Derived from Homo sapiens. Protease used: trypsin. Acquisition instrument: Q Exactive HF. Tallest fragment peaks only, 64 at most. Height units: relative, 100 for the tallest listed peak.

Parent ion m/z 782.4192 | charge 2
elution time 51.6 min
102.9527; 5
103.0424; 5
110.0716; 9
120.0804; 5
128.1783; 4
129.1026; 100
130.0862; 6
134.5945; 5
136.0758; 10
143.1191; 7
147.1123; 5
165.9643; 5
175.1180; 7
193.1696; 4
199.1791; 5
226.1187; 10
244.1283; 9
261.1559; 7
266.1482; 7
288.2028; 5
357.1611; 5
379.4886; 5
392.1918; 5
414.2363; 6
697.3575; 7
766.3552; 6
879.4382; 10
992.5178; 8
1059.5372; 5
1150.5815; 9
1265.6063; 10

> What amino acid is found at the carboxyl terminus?
Lysine, written K.

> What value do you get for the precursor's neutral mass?
Computed: 1562.824 Da. Method: (m/z − 1.00728) × 2.

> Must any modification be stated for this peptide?
Yes, as follows: carbamidomethylation on C9.

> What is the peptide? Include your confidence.
* GLKDGTILC(cam)TLMNK, 0.99

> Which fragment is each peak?
129.1026 is y1-H2O, 130.0862 is y1-NH3, 143.1191 is a2, 147.1123 is y1, 244.1283 is y2-NH3, 261.1559 is y2, 392.1918 is y3, 414.2363 is b4, 697.3575 is y12^2, 766.3552 is y6, 879.4382 is y7, 992.5178 is y8, 1059.5372 is b10, 1150.5815 is y10, 1265.6063 is y11

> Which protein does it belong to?
Calponin-2 (CNN2, Q99439), residues 53 to 66.

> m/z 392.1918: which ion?
m/z 392.1918 is due to y3, that is, the last 3 residues (MNK), charge 1+.